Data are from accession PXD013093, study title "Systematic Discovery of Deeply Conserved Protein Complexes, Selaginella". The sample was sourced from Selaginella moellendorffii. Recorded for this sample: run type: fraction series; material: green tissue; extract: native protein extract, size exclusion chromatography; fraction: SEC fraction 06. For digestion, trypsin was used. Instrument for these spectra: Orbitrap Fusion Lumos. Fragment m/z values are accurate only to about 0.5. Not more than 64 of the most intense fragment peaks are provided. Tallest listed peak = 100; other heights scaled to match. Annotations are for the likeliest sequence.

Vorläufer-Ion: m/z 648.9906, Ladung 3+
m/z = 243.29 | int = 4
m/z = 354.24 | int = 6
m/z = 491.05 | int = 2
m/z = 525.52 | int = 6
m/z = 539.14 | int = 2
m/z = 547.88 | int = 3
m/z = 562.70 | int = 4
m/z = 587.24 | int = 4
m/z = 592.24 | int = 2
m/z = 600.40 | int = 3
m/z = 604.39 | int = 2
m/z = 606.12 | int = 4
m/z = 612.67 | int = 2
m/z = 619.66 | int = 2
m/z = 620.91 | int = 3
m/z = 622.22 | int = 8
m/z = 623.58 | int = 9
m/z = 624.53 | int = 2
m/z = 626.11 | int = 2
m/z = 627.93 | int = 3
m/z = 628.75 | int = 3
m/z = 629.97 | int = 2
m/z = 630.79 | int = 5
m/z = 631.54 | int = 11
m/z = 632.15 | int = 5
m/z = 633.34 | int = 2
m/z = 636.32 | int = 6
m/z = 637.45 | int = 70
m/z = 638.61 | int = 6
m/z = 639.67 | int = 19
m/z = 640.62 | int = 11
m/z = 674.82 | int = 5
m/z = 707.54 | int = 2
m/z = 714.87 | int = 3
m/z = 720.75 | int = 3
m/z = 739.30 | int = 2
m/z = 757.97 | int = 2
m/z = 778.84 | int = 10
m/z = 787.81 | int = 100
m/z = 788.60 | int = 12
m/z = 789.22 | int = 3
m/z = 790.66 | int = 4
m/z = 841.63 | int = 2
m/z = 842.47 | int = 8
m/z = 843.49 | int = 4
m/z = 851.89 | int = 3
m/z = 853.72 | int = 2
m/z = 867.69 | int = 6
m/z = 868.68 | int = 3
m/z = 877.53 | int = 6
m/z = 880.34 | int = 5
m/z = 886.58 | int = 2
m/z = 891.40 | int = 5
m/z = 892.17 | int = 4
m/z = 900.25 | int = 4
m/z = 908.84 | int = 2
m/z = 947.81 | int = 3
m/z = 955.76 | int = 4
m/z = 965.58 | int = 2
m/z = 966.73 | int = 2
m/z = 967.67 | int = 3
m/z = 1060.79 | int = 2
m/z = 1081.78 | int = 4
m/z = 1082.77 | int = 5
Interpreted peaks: y13 2+ (787.81); y13-H2O 2+ or y13-NH3 2+ (778.84); y10 2+ (623.58); y14-H2O 2+ (842.47)
Plausible peptides:
#1 EGGQPETHELFTHVHVK 0.99
Calculated mass: 1943.9490 Da
Observed mass: 1943.950 Da